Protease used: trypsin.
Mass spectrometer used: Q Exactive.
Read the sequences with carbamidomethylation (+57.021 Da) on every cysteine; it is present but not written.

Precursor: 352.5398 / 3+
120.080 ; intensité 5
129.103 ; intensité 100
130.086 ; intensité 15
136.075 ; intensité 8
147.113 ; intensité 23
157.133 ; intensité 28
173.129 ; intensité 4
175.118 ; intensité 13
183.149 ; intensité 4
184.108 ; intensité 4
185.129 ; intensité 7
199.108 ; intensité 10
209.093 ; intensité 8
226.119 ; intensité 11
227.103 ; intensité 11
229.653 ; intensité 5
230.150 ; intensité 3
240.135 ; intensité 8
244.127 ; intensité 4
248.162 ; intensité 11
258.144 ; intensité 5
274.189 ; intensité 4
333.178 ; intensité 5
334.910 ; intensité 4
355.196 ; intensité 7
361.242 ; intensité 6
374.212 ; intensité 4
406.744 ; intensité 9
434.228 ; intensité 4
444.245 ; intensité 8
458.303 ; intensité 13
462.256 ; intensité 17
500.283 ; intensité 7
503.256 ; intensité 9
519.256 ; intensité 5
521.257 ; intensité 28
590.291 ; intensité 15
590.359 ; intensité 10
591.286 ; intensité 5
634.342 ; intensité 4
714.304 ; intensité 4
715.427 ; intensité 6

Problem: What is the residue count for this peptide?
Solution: Length: 9 residues.

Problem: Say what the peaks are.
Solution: 147.113 y1 +K, 248.162 y2 +T, 361.242 y3 +L, 458.303 y4 +P, 229.653 y4 2+, 715.427 y6 +EK, 406.744 y7 2+ +P, 244.127 b2 +DK, 129.103 y1-H2O, 130.086 y1-NH3, 230.150 y2-H2O, 226.119 b2-H2O, 227.103 b2-NH3, 355.196 internal KPE

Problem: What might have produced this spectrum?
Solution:
1) DKPEKPLTK [0.99]

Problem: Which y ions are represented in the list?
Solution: y1, y2, y3, y4, y6 and y7.

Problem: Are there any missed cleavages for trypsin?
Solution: Missed cleavages: none.

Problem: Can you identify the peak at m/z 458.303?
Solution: m/z 458.303 is due to y4, that is, the last 4 residues (PLTK), charge 1+.